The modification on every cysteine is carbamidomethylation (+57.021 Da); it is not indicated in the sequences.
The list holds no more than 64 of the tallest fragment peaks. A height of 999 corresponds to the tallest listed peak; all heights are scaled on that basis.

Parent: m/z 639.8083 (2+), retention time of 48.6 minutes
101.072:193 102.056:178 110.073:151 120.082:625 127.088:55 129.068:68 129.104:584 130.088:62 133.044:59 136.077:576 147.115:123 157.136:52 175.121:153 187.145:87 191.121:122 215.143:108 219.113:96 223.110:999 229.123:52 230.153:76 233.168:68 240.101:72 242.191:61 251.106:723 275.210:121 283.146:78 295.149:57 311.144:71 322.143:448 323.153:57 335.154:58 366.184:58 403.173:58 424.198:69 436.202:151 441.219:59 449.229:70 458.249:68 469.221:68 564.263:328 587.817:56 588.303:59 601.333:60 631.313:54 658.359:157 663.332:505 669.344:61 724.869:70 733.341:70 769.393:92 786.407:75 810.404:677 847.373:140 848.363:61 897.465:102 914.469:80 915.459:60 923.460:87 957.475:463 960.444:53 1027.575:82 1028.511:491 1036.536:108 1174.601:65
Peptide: SYAFFVQTCR (very strong)
Modifications: only the fixed ones
Elemental formula: C58H83N15O16S
Share of listed intensity explained: 60%
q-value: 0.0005
Residues whose order the peaks leave open: S1-Y2
Annotation: Q immonium = 101.072, F immonium = 120.082, C(cam) immonium = 133.044, Y immonium = 136.077, y1 = 175.121, a2 = 223.110, b2 = 251.106, int. FF = 295.149, b3 = 322.143, y2 = 335.154, int. AFF = 366.184, y3 = 436.202, y4 = 564.263, y5 = 663.332, y6 = 810.404, y7 = 957.475, y8 = 1028.511

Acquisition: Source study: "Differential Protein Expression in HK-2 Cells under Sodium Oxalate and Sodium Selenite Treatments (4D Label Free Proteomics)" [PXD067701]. The specimen is from Homo sapiens. Urea lysis, FASP trypsin digestion; nanoLC (EASY nLC 1200, 30 cm C18, 150 min gradient) on Q Exactive HF-X, data-dependent acquisition, HCD top 60. Proteins were cut into peptides with trypsin. Tandem mass spectra were obtained by HCD.